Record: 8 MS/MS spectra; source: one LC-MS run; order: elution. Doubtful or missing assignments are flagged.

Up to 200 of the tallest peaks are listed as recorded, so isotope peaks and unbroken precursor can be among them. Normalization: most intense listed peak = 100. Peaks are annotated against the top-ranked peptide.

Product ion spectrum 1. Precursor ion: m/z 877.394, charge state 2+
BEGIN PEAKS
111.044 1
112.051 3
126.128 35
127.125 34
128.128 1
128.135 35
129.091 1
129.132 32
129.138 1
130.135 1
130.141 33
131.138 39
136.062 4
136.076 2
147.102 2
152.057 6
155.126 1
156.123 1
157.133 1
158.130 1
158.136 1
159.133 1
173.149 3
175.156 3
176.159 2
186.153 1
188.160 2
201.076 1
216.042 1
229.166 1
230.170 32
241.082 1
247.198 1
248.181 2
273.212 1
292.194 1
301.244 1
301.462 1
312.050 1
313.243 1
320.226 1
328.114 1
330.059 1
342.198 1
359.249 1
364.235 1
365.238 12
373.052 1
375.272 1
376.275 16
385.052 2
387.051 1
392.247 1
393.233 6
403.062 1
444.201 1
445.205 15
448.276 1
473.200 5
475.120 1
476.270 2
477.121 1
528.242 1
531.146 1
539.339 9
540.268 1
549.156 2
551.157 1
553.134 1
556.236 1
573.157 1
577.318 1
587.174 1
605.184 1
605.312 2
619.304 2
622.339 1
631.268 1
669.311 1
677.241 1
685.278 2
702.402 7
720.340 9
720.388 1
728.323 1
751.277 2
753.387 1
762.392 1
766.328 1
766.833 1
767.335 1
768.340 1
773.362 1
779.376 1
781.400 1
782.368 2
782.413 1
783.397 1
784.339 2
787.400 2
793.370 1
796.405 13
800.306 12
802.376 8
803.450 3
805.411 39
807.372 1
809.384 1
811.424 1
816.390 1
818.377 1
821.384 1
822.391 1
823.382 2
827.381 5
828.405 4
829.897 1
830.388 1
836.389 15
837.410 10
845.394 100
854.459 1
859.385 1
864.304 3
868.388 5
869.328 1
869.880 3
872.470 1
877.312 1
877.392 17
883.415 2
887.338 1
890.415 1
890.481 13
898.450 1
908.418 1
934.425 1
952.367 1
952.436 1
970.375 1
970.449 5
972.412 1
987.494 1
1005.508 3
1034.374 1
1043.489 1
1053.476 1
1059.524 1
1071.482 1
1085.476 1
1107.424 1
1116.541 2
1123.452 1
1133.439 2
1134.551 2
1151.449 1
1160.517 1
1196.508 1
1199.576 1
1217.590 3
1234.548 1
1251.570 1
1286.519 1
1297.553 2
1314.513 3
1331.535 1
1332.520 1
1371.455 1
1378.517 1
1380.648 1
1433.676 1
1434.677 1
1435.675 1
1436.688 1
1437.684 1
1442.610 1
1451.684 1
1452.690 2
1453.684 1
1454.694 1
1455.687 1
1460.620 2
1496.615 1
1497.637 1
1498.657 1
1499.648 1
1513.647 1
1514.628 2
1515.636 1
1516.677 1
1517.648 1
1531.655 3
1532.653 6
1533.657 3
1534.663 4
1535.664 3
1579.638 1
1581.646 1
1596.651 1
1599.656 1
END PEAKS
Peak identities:
376.275  y1
539.339  y2
702.402  y3
803.450  y4
890.481  y5
1005.508  y6
1134.551  y7
473.200  b1
864.304  b4
1378.517  b8
359.249  y1-NH3
872.470  y5-H2O
987.494  y6-H2O
1116.541  y7-H2O
1217.590  y8-CH4SO
556.236  b2-CH4SO
685.278  b3-CH4SO
800.306  b4-CH4SO
887.338  b5-CH4SO
1034.374  b6-H2O
1151.449  b7-CH4SO
1314.513  b8-CH4SO
445.205  a1
828.405  p-H3PO4^2
845.394  p-CH4SO^2
868.388  p-H2O^2
877.392  p^2
136.076  immonium Y
216.042  immonium Y(ph)
230.170  whole tag
126.128  reporter ion
127.125  reporter ion
128.128  reporter ion
128.135  reporter ion
129.132  reporter ion
129.138  reporter ion
130.135  reporter ion
130.141  reporter ion
131.138  reporter ion
Ranking:
1. (tmt)-Y(ph)M(ox)EDSTYYK(tmt) | likely, 65%
2. (tmt)-YM(ox)EDS(ph)TYYK(tmt) | unlikely, 20%
3. (tmt)-YM(ox)EDST(ph)YYK(tmt) | unlikely, 10%
These differ only in where the modification sits.

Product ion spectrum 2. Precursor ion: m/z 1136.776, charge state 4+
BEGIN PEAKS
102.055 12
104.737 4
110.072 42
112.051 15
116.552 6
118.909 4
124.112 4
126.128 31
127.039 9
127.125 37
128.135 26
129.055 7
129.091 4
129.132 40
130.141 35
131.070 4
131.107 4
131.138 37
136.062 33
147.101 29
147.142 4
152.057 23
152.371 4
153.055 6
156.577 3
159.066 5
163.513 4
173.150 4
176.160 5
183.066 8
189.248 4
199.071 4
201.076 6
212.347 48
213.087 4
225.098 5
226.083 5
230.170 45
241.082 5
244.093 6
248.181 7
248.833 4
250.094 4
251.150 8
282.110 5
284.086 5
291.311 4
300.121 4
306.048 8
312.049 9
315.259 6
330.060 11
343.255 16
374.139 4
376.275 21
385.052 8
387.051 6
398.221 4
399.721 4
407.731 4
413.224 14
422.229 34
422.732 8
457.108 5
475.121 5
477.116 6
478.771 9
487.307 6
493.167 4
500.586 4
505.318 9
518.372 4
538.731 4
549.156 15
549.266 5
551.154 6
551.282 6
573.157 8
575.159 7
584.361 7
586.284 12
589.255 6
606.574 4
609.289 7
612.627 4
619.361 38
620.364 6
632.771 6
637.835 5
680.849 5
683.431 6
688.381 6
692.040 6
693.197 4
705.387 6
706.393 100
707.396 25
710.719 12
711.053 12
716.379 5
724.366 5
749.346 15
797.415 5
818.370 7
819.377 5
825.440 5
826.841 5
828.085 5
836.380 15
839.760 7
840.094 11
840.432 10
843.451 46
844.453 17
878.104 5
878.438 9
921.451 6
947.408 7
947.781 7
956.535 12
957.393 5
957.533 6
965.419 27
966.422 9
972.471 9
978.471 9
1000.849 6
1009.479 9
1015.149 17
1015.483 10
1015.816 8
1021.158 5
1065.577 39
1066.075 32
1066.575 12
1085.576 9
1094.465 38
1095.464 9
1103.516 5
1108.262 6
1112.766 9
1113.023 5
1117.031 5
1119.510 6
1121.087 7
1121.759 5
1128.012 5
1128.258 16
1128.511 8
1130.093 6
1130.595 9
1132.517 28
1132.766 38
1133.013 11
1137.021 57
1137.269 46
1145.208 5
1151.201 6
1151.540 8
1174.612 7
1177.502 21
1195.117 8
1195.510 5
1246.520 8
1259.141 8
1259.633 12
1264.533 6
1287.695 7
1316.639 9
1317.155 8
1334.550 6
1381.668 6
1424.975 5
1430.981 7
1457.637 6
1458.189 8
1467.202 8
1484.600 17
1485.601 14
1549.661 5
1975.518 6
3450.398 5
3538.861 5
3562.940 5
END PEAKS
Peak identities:
376.275  y1
505.318  y2
619.361  y3
706.393  y4
843.451  y5
422.229  y5^2
956.535  y6
478.771  y6^2
1085.576  y7
680.849  y10^2
724.366  y11^2
1065.577  y15^2
710.719  y15^3
1130.093  y16^2
1259.141  y18^2
839.760  y18^3
878.104  y19^3
343.255  b1
586.284  b2
749.346  b3
836.380  b4
965.419  b5
1094.465  b6
1195.510  b7
1484.600  b10
487.307  y2-H2O
688.381  y4-H2O
825.440  y5-H2O
413.224  y5-H2O^2
1121.087  y16-H2O^2
1458.189  y22-NH3^2
818.370  b4-H2O
947.408  b5-H2O
1177.502  b7-H2O
1264.533  b8-H2O
315.259  a1
1132.517  p-NH3^4
225.098  internal HS
244.093  internal DQ
251.150  internal LH
584.361  internal EPK(tmt)
683.431  internal PK(tmt)EV
102.055  immonium E
110.072  immonium H
230.170  whole tag
126.128  reporter ion
127.125  reporter ion
128.135  reporter ion
129.132  reporter ion
130.141  reporter ion
131.138  reporter ion
422.732  y5^2+i
620.364  y3+i
707.396  y4+i
711.053  y15^3+i
819.377  b4-H2O+i
840.094  y18^3+i
840.432  y18^3+2i
844.453  y5+i
878.438  y19^3+i
957.533  y6+i
966.422  b5+i
1066.075  y15^2+i
1066.575  y15^2+2i
1095.464  b6+i
1130.595  y16^2+i
1132.766  p-NH3^4+i
1133.013  p-NH3^4+2i
1259.633  y18^2+i
1485.601  b10+i
Ranking:
1. (tmt)-IY(ph)YSEETSSDQGNEDEEEPK(tmt)EVSSSTELHSNEK(tmt) | confident, 98%

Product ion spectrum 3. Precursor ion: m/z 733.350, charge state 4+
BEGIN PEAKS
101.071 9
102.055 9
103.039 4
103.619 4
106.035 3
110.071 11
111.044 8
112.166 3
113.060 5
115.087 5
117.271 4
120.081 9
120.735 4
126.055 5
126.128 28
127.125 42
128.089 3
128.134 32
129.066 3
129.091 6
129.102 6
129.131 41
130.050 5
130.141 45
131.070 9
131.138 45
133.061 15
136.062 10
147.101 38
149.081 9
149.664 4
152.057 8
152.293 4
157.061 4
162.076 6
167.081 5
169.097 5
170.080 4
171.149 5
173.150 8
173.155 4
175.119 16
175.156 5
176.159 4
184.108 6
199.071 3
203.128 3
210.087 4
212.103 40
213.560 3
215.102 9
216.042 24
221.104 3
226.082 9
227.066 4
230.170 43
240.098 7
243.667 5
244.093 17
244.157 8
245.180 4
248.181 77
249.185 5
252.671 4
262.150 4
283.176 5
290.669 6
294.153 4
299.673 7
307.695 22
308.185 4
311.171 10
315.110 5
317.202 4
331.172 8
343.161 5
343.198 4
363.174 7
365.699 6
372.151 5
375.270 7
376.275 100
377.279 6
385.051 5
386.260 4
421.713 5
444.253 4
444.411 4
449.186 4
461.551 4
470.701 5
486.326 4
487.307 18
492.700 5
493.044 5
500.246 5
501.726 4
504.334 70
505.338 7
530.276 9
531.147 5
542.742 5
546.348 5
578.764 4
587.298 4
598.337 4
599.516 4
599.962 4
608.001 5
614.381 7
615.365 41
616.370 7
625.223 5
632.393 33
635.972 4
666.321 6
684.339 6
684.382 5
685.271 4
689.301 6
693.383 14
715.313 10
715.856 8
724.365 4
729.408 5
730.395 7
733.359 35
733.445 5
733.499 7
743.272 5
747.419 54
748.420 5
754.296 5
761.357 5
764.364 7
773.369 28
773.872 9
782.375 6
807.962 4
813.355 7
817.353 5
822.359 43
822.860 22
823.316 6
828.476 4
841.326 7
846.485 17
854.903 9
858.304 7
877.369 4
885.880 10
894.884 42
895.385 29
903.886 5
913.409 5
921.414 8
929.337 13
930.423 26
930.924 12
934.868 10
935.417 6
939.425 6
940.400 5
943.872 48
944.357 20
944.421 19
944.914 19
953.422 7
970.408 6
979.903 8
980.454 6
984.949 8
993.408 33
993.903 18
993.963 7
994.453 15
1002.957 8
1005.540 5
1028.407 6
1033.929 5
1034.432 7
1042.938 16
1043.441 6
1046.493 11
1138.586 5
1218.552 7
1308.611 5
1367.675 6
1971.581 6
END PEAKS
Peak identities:
376.275  y1
504.334  y2
252.671  y2^2
632.393  y3
747.419  y4
846.485  y5
317.202  b1
685.271  b5
715.313  b12^2
822.359  b14^2
943.872  b15^2
993.408  b16^2
1042.938  b17^2
486.326  y2-H2O
487.307  y2-NH3
244.157  y2-NH3^2
614.381  y3-H2O
615.365  y3-NH3
308.185  y3-NH3^2
729.408  y4-H2O
730.395  y4-NH3
365.699  y4-NH3^2
828.476  y5-H2O
530.276  b4-H3PO4
587.298  b5-H3PO4
754.296  b6-H2O
761.357  b7-H3PO4
841.326  b7-H2O
940.400  b8-H2O
1046.493  b10-H3PO4
666.321  b12-H3PO4^2
715.856  b13-H3PO4^2
773.369  b14-H3PO4^2
813.355  b14-H2O^2
894.884  b15-H3PO4^2
934.868  b15-H2O^2
944.421  b16-H3PO4^2
1033.929  b17-H2O^2
215.102  internal VD
244.093  internal DQ
343.161  internal VDQ
372.151  internal DQQ
500.246  internal DERV
101.071  immonium Q
102.055  immonium E
216.042  immonium Y(ph)
230.170  whole tag
126.128  reporter ion
127.125  reporter ion
128.134  reporter ion
129.131  reporter ion
130.141  reporter ion
131.138  reporter ion
377.279  y1+i
505.338  y2+i
616.370  y3-NH3+i
748.420  y4+i
773.872  b14-H3PO4^2+i
822.860  b14^2+i
895.385  b15-H3PO4^2+i
993.903  b16^2+i
1034.432  b17-H2O^2+i
1043.441  b17^2+i
Ranking:
1. (tmt)-SS(ph)GSGSSVADERVDY(ph)VVVDQQK(tmt) | possible, 40%
2. (tmt)-SSGS(ph)GSSVADERVDY(ph)VVVDQQK(tmt) | unlikely, 35%
3. (tmt)-S(ph)SGSGSSVADERVDY(ph)VVVDQQK(tmt) | unlikely, 20%
These differ only in where the modification sits.

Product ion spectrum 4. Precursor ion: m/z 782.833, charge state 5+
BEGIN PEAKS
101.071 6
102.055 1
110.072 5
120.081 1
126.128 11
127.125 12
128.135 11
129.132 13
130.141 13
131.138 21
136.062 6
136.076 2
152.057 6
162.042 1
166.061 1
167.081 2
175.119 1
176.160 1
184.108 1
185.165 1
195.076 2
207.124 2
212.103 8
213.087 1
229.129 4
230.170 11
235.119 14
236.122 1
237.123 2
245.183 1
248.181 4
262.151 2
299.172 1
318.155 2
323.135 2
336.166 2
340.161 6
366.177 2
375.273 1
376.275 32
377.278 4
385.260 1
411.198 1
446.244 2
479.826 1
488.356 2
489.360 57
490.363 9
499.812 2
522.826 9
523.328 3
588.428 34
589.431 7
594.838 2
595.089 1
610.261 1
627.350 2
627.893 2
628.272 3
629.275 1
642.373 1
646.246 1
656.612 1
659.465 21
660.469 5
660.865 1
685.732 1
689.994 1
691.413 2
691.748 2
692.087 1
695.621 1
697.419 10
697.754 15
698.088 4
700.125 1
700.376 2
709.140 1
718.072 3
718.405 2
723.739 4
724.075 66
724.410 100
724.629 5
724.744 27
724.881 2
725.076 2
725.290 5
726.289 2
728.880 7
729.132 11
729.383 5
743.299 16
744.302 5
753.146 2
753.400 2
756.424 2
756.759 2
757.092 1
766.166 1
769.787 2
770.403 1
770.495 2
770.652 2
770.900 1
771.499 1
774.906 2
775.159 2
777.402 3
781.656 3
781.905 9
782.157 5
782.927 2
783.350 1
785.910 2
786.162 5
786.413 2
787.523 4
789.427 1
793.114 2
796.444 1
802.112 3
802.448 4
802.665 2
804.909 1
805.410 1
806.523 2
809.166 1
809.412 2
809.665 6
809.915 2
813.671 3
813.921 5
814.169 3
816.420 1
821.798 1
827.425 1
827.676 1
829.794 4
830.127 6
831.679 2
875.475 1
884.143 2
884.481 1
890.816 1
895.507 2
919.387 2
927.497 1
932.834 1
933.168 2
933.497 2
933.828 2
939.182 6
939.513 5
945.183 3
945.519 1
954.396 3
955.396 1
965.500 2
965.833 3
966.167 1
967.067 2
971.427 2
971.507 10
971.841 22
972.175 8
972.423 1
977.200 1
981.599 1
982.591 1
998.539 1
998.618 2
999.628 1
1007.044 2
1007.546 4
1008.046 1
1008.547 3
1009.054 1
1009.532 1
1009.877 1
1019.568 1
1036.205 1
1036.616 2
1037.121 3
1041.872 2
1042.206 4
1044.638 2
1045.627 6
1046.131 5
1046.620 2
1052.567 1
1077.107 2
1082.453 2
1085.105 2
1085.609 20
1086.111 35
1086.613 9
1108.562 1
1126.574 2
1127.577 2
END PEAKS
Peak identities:
376.275  y1
489.360  y2
245.183  y2^2
588.428  y3
659.465  y4
787.523  y5
998.618  y7
499.812  y7^2
446.244  b2
1044.638  b5
522.826  b5^2
627.893  b7^2
806.523  b8^2
685.732  b11^3
1085.609  b12^2
724.075  b12^3
756.424  b13^3
802.112  b14^3
971.507  b18^3
1041.872  b20^3
770.495  y5-NH3
981.599  y7-NH3
813.921  y12-NH3^2
299.172  internal QAV
318.155  internal PHT-H2O
336.166  internal PHT
340.161  internal PNQ
411.198  internal PNQA
628.272  internal PHTYE
743.299  internal PHTYED
101.071  immonium Q
102.055  immonium E
110.072  immonium H
136.076  immonium Y
230.170  whole tag
126.128  reporter ion
127.125  reporter ion
128.135  reporter ion
129.132  reporter ion
130.141  reporter ion
131.138  reporter ion
377.278  y1+i
490.363  y2+i
523.328  b5^2+i
589.431  y3+i
629.275  internal PHTYE+i
660.469  y4+i
724.410  b12^3+i
724.744  b12^3+2i
725.076  b12^3+3i
744.302  internal PHTYED+i
756.759  b13^3+i
757.092  b13^3+2i
771.499  y5-NH3+i
802.448  b14^3+i
971.841  b18^3+i
972.175  b18^3+2i
999.628  y7+i
1042.206  b20^3+i
1086.111  b12^2+i
1086.613  b12^2+2i
Ranking:
1. (tmt)-SEQLK(tmt)PLK(tmt)TY(ph)VDPHTYEDPNQAVLK(tmt) | possible, 55%
2. (tmt)-SEQLK(tmt)PLK(tmt)TYVDPHTY(ph)EDPNQAVLK(tmt) | unlikely, 35%
3. (tmt)-SEQLK(tmt)PLK(tmt)T(ph)YVDPHTYEDPNQAVLK(tmt) | unlikely, 5%
These differ only in where the modification sits.

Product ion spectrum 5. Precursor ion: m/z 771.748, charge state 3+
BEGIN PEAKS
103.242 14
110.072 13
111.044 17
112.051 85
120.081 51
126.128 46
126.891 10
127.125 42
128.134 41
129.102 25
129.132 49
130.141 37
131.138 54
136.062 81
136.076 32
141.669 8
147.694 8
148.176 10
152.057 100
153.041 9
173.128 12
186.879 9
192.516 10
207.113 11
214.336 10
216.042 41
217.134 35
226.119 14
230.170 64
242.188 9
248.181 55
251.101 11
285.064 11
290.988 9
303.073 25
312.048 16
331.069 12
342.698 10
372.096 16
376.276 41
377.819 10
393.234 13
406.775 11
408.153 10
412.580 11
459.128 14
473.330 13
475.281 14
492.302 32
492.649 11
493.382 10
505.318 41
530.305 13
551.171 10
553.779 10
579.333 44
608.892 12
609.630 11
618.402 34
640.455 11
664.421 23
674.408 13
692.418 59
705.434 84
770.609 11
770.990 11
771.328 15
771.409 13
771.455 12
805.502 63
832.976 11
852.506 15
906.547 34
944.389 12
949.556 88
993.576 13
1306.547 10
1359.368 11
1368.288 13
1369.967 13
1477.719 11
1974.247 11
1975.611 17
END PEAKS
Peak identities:
376.276  y1
505.318  y2
618.402  y3
705.434  y4
852.506  y5
949.556  y6
475.281  y6^2
393.234  b1
492.302  b2
579.333  b3
692.418  b4
805.502  b5
906.547  b6
993.576  b7
530.305  y7-H2O^2
674.408  b4-H2O
664.421  a4
226.119  internal QP
303.073  internal SY(ph)-CO
331.069  internal SY(ph)
372.096  internal Y(ph)Q
459.128  internal SY(ph)Q
120.081  immonium F
136.076  immonium Y
216.042  immonium Y(ph)
230.170  whole tag
126.128  reporter ion
127.125  reporter ion
128.134  reporter ion
129.132  reporter ion
130.141  reporter ion
131.138  reporter ion
Ranking:
1. (tmt)-YVSLITSY(ph)QPFSLEK(tmt) | confident, 98%

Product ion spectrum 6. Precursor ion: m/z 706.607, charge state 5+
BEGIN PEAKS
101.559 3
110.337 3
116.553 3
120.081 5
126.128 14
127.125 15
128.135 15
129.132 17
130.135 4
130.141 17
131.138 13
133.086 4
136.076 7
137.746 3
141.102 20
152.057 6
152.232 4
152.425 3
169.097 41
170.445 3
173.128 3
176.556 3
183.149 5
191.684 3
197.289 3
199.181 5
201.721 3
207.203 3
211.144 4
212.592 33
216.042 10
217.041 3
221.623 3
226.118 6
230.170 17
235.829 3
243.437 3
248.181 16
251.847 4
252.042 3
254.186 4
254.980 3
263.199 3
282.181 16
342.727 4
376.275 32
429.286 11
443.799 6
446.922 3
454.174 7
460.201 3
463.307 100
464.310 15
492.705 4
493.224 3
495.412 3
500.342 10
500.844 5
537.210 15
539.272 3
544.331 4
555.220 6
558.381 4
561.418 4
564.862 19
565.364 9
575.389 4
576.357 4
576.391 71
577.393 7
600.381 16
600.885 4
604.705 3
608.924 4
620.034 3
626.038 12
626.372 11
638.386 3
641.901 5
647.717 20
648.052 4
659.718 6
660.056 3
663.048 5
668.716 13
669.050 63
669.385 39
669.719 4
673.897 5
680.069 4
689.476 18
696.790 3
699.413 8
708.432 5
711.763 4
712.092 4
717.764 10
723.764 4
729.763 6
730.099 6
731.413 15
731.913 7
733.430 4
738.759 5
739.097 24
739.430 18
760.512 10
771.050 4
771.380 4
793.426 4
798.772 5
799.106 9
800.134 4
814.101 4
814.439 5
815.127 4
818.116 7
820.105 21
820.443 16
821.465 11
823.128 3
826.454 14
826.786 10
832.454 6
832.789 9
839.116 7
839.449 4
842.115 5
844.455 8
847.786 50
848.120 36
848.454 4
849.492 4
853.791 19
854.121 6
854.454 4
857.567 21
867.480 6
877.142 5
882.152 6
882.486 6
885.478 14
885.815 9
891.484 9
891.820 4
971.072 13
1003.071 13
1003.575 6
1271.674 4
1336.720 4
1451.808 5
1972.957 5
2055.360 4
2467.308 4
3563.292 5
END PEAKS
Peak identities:
376.275  y1
463.307  y2
576.391  y3
689.476  y4
760.512  y5
857.567  y6
429.286  y6^2
443.799  b3^2
500.342  b4^2
564.862  b5^2
600.381  b6^2
673.897  b7^2
731.413  b8^2
626.038  b10^3
1003.071  b11^2
669.050  b11^3
739.097  b13^3
820.105  b14^3
853.791  b15^3
1336.720  b16^2
891.484  b16^3
558.381  y3-H2O
1271.674  b15-NH3^2
141.102  internal PA-CO
169.097  internal PA
183.149  internal PI-CO
211.144  internal PI
282.181  internal LPA
454.174  internal PIY(ph)
544.331  internal GK(tmt)E
555.220  internal PIY(ph)T
136.076  immonium Y
216.042  immonium Y(ph)
230.170  whole tag
126.128  reporter ion
127.125  reporter ion
128.135  reporter ion
129.132  reporter ion
130.135  reporter ion
130.141  reporter ion
131.138  reporter ion
464.310  y2+i
500.844  b4^2+i
565.364  b5^2+i
577.393  y3+i
600.885  b6^2+i
626.372  b10^3+i
669.385  b11^3+i
669.719  b11^3+2i
731.913  b8^2+i
739.430  b13^3+i
820.443  b14^3+i
854.121  b15^3+i
854.454  b15^3+2i
891.820  b16^3+i
1003.575  b11^2+i
Ranking:
1. (tmt)-K(tmt)LWLEAM(ox)DGK(tmt)EPIY(ph)TLPAIISK(tmt) | confident, 98%

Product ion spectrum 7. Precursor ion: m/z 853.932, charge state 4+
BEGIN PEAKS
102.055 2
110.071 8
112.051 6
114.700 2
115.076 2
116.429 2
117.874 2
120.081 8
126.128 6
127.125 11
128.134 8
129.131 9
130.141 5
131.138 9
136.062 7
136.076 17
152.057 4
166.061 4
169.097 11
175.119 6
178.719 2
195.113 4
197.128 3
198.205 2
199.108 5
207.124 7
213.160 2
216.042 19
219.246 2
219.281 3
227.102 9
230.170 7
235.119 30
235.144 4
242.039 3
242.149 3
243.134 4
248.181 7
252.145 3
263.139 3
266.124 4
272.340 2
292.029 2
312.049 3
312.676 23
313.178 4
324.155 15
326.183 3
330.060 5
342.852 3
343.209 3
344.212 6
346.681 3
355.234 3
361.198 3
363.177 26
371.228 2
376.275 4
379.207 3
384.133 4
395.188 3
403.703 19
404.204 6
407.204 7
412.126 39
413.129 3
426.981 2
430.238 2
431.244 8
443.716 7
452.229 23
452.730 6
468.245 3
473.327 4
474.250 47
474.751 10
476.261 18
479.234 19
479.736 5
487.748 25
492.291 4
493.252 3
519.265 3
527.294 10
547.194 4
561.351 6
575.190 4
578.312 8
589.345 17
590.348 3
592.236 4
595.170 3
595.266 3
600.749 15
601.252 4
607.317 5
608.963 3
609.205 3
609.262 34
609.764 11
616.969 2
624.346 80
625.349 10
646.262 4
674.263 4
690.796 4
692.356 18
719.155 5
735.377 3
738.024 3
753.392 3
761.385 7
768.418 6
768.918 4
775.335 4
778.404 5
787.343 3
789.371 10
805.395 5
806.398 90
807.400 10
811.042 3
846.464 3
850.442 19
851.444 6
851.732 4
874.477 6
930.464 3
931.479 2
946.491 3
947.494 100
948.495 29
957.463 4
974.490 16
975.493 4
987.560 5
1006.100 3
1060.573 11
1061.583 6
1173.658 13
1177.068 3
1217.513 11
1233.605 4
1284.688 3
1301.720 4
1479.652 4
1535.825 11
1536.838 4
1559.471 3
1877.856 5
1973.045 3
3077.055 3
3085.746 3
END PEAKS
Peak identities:
175.119  y1
343.209  y3
430.238  y4
527.294  y5
624.346  y6
312.676  y6^2
753.392  y7
850.442  y8
947.494  y9
474.250  y9^2
1060.573  y10
1173.658  y11
1301.720  y12
1535.825  y14
768.418  y14^2
846.464  y16^2
344.212  b1
431.244  b2
578.312  b3
692.356  b4
806.398  b5
974.490  b7
1217.513  b8
1479.652  b10
1877.856  b14
1177.068  b18^2
1233.605  b19^2
326.183  y3-NH3
607.317  y6-NH3
735.377  y7-H2O
930.464  y9-NH3
1284.688  y12-NH3
789.371  b5-NH3
957.463  b7-NH3
778.404  a5
946.491  a7
169.097  internal PA
195.113  internal PP
197.128  internal VP
199.108  internal PE-CO
207.124  internal PH-CO
213.160  internal VL
227.102  internal PE
235.119  internal PH
235.144  internal YV-CO
242.149  internal QL
243.134  internal LE
263.139  internal YV
266.124  internal HQ
324.155  internal PPE
355.234  internal QLL
363.177  internal PHQ
379.207  internal HQL
412.126  internal PAY(ph)
476.261  internal PHQL
492.291  internal HQLL
575.190  internal PAY(ph)Y
589.345  internal PHQLL
787.343  internal PAY(ph)YVL
102.055  immonium E
110.071  immonium H
120.081  immonium F
136.076  immonium Y
216.042  immonium Y(ph)
230.170  whole tag
126.128  reporter ion
127.125  reporter ion
128.134  reporter ion
129.131  reporter ion
130.141  reporter ion
131.138  reporter ion
313.178  y6^2+i
413.129  internal PAY(ph)+i
474.751  y9^2+i
590.348  internal PHQLL+i
625.349  y6+i
768.918  y14^2+i
807.400  b5+i
851.444  y8+i
948.495  y9+i
975.493  b7+i
1061.583  y10+i
1536.838  y14+i
Ranking:
1. (tmt)-NSFNNPAY(ph)YVLEGVPHQLLPPEPPSPAR | confident, 99%

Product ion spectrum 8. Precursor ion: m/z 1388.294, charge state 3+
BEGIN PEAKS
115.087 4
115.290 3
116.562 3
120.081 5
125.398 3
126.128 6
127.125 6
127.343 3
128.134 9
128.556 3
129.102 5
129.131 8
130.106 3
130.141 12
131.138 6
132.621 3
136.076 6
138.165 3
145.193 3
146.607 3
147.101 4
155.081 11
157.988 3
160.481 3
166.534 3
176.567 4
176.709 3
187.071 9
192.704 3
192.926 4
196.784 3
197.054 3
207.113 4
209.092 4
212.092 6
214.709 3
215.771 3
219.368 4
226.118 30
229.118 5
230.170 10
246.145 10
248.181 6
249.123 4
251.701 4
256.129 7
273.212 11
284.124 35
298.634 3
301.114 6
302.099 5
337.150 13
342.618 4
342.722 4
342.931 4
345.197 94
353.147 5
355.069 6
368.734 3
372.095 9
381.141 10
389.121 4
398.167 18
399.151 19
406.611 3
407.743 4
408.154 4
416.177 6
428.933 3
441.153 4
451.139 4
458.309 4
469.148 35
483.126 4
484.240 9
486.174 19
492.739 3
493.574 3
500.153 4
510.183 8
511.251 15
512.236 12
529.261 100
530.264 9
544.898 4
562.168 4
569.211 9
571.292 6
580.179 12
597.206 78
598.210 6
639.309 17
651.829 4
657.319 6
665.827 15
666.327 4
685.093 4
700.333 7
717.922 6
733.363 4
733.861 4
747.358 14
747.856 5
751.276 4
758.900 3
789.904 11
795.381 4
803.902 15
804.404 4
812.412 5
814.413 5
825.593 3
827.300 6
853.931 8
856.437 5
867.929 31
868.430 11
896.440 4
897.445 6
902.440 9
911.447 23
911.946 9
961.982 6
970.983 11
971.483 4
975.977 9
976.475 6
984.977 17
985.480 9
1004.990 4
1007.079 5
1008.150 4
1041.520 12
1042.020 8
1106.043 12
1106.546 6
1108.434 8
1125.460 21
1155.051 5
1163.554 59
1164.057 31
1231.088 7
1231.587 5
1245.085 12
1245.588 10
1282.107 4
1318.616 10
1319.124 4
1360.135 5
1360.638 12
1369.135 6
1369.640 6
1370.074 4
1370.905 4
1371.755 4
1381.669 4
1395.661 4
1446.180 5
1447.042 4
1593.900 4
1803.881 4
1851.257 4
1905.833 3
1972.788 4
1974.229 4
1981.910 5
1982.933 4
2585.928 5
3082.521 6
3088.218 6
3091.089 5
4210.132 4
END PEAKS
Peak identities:
246.145  y2
529.261  y5
657.319  y6
1125.460  y9
345.197  b1
571.292  b3
700.333  b4
856.437  b5
665.827  b9^2
747.358  b10^2
803.902  b11^2
867.929  b12^2
911.447  b13^2
984.977  b14^2
1041.520  b15^2
1106.043  b16^2
1163.554  b17^2
1245.085  b18^2
1318.616  b19^2
1369.135  b20^2
229.118  y2-NH3
511.251  y5-H2O
512.236  y5-NH3
639.309  y6-H2O
1108.434  y9-NH3
795.381  b11-NH3^2
1803.881  b13-H2O
902.440  b13-H2O^2
975.977  b14-H2O^2
1155.051  b17-NH3^2
1360.135  b20-H2O^2
1360.638  b20-NH3^2
1395.661  b21-H2O^2
1446.180  b22-H2O^2
155.081  internal PG
187.071  internal GE
226.118  internal PQ
249.123  internal TF
284.124  internal PGE
301.114  internal GEN
372.095  internal QY(ph)
398.167  internal PGEN
469.148  internal PQY(ph)
500.153  internal QY(ph)Q
597.206  internal PQY(ph)Q
751.276  internal PQY(ph)QPG
120.081  immonium F
136.076  immonium Y
230.170  whole tag
126.128  reporter ion
127.125  reporter ion
128.134  reporter ion
129.131  reporter ion
130.141  reporter ion
131.138  reporter ion
530.264  y5+i
598.210  internal PQY(ph)Q+i
666.327  b9^2+i
747.856  b10^2+i
804.404  b11^2+i
868.430  b12^2+i
911.946  b13^2+i
976.475  b14-H2O^2+i
985.480  b14^2+i
1042.020  b15^2+i
1106.546  b16^2+i
1164.057  b17^2+i
1245.588  b18^2+i
1319.124  b19^2+i
1369.640  b20^2+i
Ranking:
1. (tmt)-DPEERPTFEYLQSFLEDYFTATEPQY(ph)QPGENL | confident, 99%

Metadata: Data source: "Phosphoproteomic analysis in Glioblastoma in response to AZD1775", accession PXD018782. The sample was sourced from Homo sapiens. Conditions of this sample: strain: patient-derived xenograft line GBM84; material: glioblastoma xenograft tumour tissue; health: glioblastoma; method: TMT6plex labelling. Enzymatic digestion was performed using trypsin. The fragments were produced by HCD.